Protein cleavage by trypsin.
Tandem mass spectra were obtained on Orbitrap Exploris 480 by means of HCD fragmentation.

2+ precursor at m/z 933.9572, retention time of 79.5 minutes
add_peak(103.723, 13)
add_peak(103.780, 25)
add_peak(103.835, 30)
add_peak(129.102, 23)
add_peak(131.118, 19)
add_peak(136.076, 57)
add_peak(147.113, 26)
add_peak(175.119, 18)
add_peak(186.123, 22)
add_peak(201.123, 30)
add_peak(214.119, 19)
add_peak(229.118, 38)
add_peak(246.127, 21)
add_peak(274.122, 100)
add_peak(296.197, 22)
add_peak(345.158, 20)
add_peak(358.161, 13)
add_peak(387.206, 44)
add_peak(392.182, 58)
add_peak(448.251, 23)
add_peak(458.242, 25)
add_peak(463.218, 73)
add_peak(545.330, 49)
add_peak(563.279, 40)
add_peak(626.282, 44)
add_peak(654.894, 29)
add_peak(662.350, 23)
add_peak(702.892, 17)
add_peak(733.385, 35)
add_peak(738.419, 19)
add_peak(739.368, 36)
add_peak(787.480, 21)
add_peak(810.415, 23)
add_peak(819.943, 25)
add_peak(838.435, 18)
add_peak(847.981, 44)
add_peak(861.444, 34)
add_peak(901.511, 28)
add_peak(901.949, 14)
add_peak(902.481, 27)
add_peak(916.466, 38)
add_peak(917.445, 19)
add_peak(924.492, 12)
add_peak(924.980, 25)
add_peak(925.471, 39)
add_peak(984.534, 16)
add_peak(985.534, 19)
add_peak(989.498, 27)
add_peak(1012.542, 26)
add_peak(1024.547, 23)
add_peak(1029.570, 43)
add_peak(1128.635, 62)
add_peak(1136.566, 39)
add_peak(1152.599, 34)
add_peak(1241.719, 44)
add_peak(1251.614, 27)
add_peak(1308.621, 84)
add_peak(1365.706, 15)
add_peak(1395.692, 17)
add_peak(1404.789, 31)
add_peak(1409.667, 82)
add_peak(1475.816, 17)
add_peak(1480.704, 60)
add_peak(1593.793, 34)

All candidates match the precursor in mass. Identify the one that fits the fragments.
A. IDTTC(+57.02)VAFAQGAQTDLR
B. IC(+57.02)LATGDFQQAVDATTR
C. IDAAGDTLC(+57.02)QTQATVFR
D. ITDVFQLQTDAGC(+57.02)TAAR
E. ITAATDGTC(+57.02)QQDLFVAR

Option B: IC(+57.02)LATGDFQQAVDATTR.

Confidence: 99%
What each peak is: 175.119 -> y1; 448.251 -> y4; 563.279 -> y5; 662.350 -> y6; 733.385 -> y7; 861.444 -> y8; 989.498 -> y9; 1136.566 -> y10; 1308.621 -> y12; 1409.667 -> y13; 1480.704 -> y14; 1593.793 -> y15; 274.122 -> b2; 387.206 -> b3; 458.242 -> b4; 246.127 -> a2; 345.158 -> internal C(+57.02)LA